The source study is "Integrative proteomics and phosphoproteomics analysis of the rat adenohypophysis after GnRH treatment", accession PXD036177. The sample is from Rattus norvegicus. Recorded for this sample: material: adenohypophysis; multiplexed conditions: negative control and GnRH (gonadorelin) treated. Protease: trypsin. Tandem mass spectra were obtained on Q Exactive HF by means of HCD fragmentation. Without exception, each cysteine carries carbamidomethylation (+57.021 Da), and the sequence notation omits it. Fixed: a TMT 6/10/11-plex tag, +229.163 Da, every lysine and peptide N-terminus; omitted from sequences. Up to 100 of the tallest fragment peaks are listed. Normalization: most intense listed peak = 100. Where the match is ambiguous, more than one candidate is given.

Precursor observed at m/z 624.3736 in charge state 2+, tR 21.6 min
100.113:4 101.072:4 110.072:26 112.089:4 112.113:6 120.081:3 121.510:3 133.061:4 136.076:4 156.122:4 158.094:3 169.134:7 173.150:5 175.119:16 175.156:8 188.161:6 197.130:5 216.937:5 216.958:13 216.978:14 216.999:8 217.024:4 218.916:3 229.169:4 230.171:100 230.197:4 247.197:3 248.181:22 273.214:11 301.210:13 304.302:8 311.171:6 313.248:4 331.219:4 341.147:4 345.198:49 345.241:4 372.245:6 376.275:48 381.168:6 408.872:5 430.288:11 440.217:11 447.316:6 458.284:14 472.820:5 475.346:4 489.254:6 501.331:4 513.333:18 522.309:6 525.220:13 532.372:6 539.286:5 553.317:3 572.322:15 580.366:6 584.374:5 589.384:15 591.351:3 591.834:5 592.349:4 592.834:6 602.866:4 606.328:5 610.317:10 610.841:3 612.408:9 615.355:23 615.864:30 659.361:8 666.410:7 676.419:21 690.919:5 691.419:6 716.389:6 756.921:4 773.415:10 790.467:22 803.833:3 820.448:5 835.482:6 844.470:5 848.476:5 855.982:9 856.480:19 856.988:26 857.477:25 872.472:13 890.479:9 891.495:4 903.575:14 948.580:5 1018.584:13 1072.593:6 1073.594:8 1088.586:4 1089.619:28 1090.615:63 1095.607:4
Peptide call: DINSGGVK
Reliability: almost certain
Mods: only the fixed ones | Monoisotopic mass: 1246.7287 Da | Precursor mass error: +3.2 ppm | Share of listed intensity explained: 36% | Bonds covered: 7 of 7 | Measured neutral mass: 1246.733 Da
Peak labels:
mz,ion
230.171,cleaved tag
345.198,b1+
376.275,y1+
430.288,a2+
458.284,b2+
475.346,y2+
532.372,y3+
572.322,b3+
589.384,y4+
615.355,prec-H2O++
615.864,prec-NH3++
659.361,b4+
676.419,y5+
716.389,b5+
790.467,y6+
872.472,b7+